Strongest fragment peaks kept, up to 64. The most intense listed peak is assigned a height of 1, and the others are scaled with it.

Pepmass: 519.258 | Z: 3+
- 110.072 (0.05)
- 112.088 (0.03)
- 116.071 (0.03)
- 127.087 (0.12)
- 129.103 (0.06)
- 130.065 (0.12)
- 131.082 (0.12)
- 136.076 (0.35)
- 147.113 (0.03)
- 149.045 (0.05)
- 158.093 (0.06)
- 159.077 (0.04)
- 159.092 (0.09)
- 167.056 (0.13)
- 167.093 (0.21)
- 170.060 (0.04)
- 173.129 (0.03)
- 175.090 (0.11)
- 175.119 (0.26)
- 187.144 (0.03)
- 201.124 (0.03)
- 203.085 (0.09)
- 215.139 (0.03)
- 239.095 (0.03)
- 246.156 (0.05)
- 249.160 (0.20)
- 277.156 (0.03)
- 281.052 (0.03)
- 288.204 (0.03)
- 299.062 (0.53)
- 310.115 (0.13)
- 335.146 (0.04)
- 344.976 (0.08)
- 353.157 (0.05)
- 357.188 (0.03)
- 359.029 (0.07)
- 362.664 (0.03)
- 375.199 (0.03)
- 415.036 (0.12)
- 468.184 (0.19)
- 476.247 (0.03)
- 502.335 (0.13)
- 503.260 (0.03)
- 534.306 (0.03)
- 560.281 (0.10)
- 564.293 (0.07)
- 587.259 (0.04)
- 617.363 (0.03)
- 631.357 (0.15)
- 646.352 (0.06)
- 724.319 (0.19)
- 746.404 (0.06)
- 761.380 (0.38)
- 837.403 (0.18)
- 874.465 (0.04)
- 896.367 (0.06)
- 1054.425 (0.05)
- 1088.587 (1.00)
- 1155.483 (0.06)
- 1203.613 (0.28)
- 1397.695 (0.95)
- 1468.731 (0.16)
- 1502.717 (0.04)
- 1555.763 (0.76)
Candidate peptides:
1) SAH[+57.0215]DWREDTLIR, probability 85%
Modified residues: carbamidomethylation on H3; Matched intensity: 53%; Organism: Trypanosoma brucei; Measured neutral mass: 1554.752 Da; Order taken from the database: W5-R6
Ion assignments: 175.12 y1; 288.20 y2; 502.34 y4; 617.36 y5; 746.40 y6; 1088.59 y8; 1203.61 y9; 1397.70 y10; 1468.73 y11; 159.08 b2; 353.16 b3; 468.18 b4; 1155.48 b9; 158.09 y1-NH3; 335.15 b3-H2O; 131.08 a2; 1555.76 precursor; 187.14 int TL-CO; 215.14 int TL; 310.12 int H[+57.0215]D; 587.26 int DWRE; 110.07 immonium H; 112.09 immonium R-NH3; 159.09 immonium W

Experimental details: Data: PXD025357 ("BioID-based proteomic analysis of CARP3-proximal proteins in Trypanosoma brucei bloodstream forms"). The biological material was derived from Trypanosoma brucei. Enzyme: trypsin. The mass spectrometer was Q Exactive. The software merged each recognised isotope cluster into one peak at charge 1.